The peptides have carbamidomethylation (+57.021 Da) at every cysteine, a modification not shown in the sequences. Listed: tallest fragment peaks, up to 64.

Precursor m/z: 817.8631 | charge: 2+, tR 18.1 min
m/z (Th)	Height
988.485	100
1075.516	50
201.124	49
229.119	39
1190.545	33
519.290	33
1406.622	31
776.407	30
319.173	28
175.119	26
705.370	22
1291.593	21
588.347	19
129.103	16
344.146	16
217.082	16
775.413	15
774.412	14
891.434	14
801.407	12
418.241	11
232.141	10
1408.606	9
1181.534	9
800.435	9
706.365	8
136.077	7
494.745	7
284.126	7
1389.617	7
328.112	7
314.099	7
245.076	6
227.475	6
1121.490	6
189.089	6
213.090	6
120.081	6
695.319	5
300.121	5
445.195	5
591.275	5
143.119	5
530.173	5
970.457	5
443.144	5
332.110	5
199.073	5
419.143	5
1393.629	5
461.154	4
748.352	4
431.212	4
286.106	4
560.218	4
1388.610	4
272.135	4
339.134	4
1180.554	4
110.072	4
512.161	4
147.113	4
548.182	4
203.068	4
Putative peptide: VEDTDSPDAWTVSGR (99%)
Modifications: none
Precursor mass error: -6.3 ppm
Bond coverage: 13 of 14
Neutral mass: 1633.712 Da
Residues whose order the peaks leave open: V1-E2
What each peak is:
175.119	y1
189.089	int. DT-CO
199.073	int. DT-H2O
201.124	a2
203.068	int. DS
217.082	int. DT
229.119	b2
232.141	y2
245.076	int. ED
284.126	int. PDA
300.121	int. DSP
314.099	int. DTD-H2O
319.173	y3
332.110	int. DTD
344.146	b3
418.241	y4
419.143	int. DTDS
445.195	b4
461.154	int. EDTD
494.745	y9++
519.290	y5
560.218	b5
705.370	y6
776.407	y7
891.434	y8
988.485	y9
1075.516	y10
1190.545	y11
1291.593	y12
1388.610	y13-H2O
1389.617	y13-H2O isotope
1406.622	y13

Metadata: The peptides result from digestion with trypsin. Measured on Q Exactive HF (HCD).